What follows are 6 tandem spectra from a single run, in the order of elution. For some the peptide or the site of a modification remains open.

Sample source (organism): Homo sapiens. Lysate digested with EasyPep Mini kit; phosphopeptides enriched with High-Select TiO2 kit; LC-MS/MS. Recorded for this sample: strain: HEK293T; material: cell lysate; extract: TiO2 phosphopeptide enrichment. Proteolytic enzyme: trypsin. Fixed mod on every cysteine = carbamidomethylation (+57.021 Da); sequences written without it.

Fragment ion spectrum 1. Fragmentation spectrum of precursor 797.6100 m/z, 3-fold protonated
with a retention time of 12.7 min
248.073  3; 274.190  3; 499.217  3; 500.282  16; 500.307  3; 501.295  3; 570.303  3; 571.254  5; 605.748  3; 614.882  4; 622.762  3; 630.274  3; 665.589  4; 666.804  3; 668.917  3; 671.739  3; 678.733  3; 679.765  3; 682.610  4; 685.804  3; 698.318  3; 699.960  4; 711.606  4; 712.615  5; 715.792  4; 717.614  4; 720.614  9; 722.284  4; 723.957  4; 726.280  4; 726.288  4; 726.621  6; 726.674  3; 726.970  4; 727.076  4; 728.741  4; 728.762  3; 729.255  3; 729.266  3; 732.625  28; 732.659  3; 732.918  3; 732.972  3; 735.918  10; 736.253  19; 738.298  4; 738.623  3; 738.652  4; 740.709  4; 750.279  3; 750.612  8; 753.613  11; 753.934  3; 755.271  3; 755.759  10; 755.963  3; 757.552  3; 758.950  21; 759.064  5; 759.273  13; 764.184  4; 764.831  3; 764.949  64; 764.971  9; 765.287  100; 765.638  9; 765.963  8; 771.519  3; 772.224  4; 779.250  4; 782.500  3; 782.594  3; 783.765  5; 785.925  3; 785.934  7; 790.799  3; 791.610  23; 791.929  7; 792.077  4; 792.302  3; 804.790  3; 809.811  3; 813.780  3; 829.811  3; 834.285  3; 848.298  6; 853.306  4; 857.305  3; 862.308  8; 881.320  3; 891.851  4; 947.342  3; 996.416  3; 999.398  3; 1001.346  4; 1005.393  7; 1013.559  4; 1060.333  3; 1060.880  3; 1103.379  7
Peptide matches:
1) GQSQTS[Phospho]PDHRS[Phospho]DTS[Phospho]S[Phospho]PEVR (20%)
2) GQS[Phospho]QTSPDHRS[Phospho]DTS[Phospho]S[Phospho]PEVR (5%)
3) GQSQT[Phospho]SPDHRS[Phospho]DTS[Phospho]S[Phospho]PEVR (5%)
The peaks do not settle the modification site.
Assignments (first sequence):
y2 +VR	274.19
y4 +PE	500.28
y6 +S[Phospho]S[Phospho]	834.29
y11 2+	755.76
y17 2+	1103.38
y17 3+	735.92
b8	881.32
b12 2+	728.74
y10-NH3 2+	678.73
y13-NH3 2+	853.31
b6-H3PO4	571.25
b9-NH3	1001.35
b12-H3PO4 2+	679.77
b14-H3PO4 2+	813.78
p-H3PO4 3+	764.95
p-H2O 3+	791.61
p-NH3 3+	791.93
y17 3+ 13C	736.25
p-H3PO4 3+ 13C	765.29

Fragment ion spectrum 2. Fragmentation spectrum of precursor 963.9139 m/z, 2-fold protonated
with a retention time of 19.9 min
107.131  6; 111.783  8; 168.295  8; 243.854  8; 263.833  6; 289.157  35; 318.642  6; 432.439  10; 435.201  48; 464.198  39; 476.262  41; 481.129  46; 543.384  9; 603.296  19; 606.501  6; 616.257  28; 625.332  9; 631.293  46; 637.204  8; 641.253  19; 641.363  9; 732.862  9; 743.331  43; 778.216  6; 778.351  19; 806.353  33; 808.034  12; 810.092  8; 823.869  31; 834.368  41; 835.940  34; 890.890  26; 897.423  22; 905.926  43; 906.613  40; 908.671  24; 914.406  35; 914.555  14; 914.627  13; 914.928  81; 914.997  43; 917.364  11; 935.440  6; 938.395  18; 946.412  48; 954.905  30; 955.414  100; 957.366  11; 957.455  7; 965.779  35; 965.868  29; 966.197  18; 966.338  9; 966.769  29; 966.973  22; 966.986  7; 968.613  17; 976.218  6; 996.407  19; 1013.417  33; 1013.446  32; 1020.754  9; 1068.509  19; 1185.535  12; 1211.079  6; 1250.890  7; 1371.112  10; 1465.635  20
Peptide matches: no peptide assigned

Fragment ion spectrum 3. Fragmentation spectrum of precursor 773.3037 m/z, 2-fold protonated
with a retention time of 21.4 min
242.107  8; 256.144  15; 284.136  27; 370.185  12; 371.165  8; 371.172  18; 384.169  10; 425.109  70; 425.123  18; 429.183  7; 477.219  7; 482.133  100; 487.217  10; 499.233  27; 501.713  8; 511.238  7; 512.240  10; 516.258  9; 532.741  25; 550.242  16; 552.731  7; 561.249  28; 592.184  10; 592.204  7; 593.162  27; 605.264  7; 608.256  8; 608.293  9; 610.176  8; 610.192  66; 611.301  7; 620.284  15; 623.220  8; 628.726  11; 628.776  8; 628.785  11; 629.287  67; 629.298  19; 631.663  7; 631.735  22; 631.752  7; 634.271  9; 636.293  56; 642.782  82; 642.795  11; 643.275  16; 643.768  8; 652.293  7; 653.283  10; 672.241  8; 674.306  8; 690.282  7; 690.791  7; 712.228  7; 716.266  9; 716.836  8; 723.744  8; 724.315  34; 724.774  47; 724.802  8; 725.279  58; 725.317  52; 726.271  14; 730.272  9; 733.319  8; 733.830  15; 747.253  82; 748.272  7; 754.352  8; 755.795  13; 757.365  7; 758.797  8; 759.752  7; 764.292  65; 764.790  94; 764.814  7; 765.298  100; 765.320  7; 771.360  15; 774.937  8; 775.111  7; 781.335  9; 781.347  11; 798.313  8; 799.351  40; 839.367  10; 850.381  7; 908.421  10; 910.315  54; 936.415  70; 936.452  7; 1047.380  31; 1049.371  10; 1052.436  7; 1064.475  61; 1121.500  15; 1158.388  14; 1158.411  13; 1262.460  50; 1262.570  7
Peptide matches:
1) PWSQHYHQGYY[Phospho] (95%)
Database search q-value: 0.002
Assignments:
y2 +YY[Phospho]	425.11
y3 +G	482.13
y4 +Q	610.19
y5 +H	747.25
y6 +Y	910.32
y7 +H	1047.38
y9 +SQ	1262.46
y9 2+	631.74
y10 2+ +W	724.77
b2 +PW	284.14
b3 +S	371.17
b4 +Q	499.23
b5 +H	636.29
b6 +Y	799.35
b7 +H	936.42
b8 +Q	1064.48
b8 2+	532.74
b9 +G	1121.50
b9 2+	561.25
b10 2+ +Y	642.78
y4-H2O	592.18
y4-NH3	593.16
y8-NH3	1158.41
y9-NH3 2+	623.22
y10-NH3 2+	716.27
b6-H2O	781.35
b9-NH3 2+	552.73
b10-NH3 2+	634.27
a2	256.14
a5	608.29
a6	771.36
a7	908.42
p-H3PO4 2+	724.32
p-H2O 2+	764.29
p-NH3 2+	764.79
y10 2+ 13C	725.28
p-NH3 2+ 13C	765.30

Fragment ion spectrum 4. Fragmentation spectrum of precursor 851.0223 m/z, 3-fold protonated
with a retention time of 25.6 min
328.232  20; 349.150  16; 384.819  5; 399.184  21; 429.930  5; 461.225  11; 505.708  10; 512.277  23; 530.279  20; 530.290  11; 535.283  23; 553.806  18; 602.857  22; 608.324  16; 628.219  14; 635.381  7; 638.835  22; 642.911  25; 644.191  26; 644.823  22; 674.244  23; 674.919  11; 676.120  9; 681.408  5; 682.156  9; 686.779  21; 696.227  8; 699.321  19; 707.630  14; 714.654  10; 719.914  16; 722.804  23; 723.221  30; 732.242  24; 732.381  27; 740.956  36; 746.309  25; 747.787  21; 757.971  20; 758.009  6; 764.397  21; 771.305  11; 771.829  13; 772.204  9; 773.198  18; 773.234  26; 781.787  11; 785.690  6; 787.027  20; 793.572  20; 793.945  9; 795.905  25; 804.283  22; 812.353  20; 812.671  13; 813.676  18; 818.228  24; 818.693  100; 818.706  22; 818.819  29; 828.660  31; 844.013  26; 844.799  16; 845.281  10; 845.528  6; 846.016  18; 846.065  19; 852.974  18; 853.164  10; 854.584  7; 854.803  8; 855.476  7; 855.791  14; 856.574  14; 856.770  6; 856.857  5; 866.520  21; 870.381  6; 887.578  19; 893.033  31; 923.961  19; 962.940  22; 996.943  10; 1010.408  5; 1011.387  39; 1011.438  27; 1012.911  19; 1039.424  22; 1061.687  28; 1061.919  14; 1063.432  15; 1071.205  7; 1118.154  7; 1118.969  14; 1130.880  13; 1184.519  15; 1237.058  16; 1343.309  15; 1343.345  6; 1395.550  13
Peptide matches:
1) DSLITPHVSRS[Phospho]ST[Phospho]PRES[Phospho]PCGK (25%)
2) DSLITPHVSRSS[Phospho]T[Phospho]PRES[Phospho]PCGK (15%)
3) DSLITPHVSRS[Phospho]S[Phospho]TPRES[Phospho]PCGK (15%)
4) DSLITPHVS[Phospho]RSST[Phospho]PRES[Phospho]PCGK (5%)
The peaks do not settle the modification site.
Assignments (first sequence):
y4	461.23
y5 +S[Phospho]	628.22
y8 +PRE	1010.41
y8 2+	505.71
y11 2+ +S[Phospho]ST[Phospho]	723.22
y13 2+ +SR	844.80
y16 2+ +PHV	1011.39
y17 2+ +T	1061.92
b5	530.28
b7 +PH	764.40
b10 2+ +VSR	553.81
y11-H3PO4 2+	674.24
y17-H3PO4 2+	1012.91
b5-H2O	512.28
b17-H3PO4 2+	996.94

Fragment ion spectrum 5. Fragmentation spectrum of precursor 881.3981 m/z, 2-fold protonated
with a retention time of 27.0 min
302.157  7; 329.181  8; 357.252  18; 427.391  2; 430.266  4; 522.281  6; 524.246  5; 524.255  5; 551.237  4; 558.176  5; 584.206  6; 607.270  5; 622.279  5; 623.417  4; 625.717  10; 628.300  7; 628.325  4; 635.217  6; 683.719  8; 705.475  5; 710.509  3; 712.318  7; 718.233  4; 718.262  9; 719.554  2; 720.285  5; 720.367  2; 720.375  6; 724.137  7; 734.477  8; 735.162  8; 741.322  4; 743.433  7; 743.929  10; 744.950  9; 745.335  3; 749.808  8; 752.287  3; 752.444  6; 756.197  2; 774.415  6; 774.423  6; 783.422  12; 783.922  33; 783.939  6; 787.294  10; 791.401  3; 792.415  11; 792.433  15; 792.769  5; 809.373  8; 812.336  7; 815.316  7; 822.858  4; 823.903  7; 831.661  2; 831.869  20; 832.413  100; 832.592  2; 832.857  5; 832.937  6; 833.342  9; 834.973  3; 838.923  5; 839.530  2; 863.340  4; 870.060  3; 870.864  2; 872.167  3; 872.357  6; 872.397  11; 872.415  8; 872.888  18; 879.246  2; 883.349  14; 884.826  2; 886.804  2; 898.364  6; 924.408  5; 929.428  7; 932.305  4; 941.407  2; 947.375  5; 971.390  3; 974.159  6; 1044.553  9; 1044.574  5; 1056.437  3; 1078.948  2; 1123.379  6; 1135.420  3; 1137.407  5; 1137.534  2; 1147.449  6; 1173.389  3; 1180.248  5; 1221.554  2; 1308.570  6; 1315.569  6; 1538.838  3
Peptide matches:
1) RLNS[Phospho]S[Phospho]PRAPVS[Phospho]PLK (35%)
Assignments:
y3 +PLK	357.25
y4 +S[Phospho]	524.25
y6 +PV	720.37
y7 +A	791.40
y9 +PR	1044.55
b4	551.24
b5 +S[Phospho]	718.23
b7 +PR	971.39
p-H3PO4 2+	832.41
p-H2O 2+	872.40
p-NH3 2+	872.89

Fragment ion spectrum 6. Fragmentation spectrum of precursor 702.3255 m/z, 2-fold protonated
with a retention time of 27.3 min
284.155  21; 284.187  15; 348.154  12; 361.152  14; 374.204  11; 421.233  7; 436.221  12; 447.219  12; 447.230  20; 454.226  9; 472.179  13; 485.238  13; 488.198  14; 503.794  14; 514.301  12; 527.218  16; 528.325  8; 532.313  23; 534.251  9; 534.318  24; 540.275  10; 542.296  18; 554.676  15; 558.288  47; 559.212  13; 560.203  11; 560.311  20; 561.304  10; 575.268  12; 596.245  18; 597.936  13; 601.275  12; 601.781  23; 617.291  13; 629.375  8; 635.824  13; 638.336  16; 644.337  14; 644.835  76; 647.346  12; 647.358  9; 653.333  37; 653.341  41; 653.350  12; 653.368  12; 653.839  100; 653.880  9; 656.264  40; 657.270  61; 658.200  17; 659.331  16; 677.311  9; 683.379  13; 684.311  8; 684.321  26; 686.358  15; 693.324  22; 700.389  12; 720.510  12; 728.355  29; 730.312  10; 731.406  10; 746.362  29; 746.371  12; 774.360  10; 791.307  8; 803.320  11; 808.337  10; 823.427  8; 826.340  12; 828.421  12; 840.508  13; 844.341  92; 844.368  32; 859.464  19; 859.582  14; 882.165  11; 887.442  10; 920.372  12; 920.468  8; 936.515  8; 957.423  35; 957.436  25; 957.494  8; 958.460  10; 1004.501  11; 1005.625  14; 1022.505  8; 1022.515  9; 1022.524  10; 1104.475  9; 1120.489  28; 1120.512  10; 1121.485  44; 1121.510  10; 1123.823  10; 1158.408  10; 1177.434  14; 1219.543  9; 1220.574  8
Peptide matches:
1) PSVYLSTPSSAS[Phospho]K (70%)
2) PSVYLSTPSS[Phospho]ASK (20%)
The peaks do not settle the modification site.
Assignments (first sequence):
y4	472.18
y5 +S	559.21
y6 +P	656.26
y8 +ST	844.34
y9 +L	957.42
y10 +Y	1120.49
y11 +V	1219.54
b3 +PSV	284.16
b4 +Y	447.22
b5 +L	560.31
b6 +S	647.35
y4-H3PO4	374.20
y6-H3PO4	558.29
y7-H3PO4	659.33
y8-H3PO4	746.37
y8-H2O	826.34
y9-H3PO4	859.46
y10-H3PO4	1022.52
y11-H3PO4 2+	561.30
y11-H2O 2+	601.28
y11-NH3 2+	601.78
b5-H2O	542.30
a5	532.31
p-H3PO4 2+	653.34
p-H2O 2+	693.32